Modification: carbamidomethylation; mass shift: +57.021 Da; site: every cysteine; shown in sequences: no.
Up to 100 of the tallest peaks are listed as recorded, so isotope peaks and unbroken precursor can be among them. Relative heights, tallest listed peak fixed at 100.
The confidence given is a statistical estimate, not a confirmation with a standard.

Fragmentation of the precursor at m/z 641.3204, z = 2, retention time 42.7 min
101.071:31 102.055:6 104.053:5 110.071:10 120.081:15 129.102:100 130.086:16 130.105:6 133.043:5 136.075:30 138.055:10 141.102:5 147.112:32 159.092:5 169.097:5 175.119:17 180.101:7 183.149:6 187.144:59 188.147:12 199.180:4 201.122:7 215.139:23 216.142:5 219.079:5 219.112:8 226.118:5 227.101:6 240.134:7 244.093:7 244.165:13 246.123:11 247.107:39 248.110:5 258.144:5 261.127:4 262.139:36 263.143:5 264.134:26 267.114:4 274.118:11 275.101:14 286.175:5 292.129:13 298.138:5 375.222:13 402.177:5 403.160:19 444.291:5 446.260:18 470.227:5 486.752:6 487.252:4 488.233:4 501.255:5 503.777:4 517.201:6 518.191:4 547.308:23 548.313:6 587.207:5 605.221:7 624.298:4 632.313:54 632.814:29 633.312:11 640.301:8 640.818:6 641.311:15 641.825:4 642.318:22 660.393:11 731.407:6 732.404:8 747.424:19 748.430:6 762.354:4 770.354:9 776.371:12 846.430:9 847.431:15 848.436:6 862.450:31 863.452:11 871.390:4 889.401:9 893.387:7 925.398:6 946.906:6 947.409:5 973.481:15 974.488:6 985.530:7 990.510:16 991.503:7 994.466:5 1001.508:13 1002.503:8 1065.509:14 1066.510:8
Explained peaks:
147.11 y1 +K
262.14 y2 +D
375.22 y3 +I
446.26 y4 +A
547.31 y5 +T
660.39 y6 +L
747.42 y7 +S
862.45 y8 +D
990.51 y9 +Q
292.13 b2 +QY
129.10 y1-H2O
130.09 y1-NH3
973.48 y9-NH3
486.75 y9-H2O(2+)
274.12 b2-H2O
275.10 b2-NH3
402.18 b3-H2O
403.16 b3-NH3
517.20 b4-H2O
518.19 b4-NH3
605.22 b5-NH3
889.40 b8-H2O
101.07 a1
264.13 a2
632.31 precursor-H2O(2+)
187.14 LT-CO internal
201.12 SL internal
215.14 LT internal
244.09 QD internal
286.18 LTA internal
136.08 imm(Y)
130.11 y1-H2O+i
188.15 LT-CO internal+i
216.14 LT internal+i
263.14 y2+i
487.25 y9-H2O(2+)+i
548.31 y5+i
632.81 precursor-H2O(2+)+i
633.31 precursor-H2O(2+)+2i
748.43 y7+i
863.45 y8+i
974.49 y9-NH3+i
Peptide candidates: {"QYQDSLTAIDK": 0.99}
Precursor error: +1.1 ppm
Share of listed intensity explained: 62%
Cleavages seen: 9 of 10
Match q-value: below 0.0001
Order taken from the database: Q1-Y2

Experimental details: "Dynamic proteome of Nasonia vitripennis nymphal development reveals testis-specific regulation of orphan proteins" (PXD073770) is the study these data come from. Source species: Nasonia vitripennis. Peptides were produced with trypsin as the protease. Mass spectrometer used: Q Exactive HF.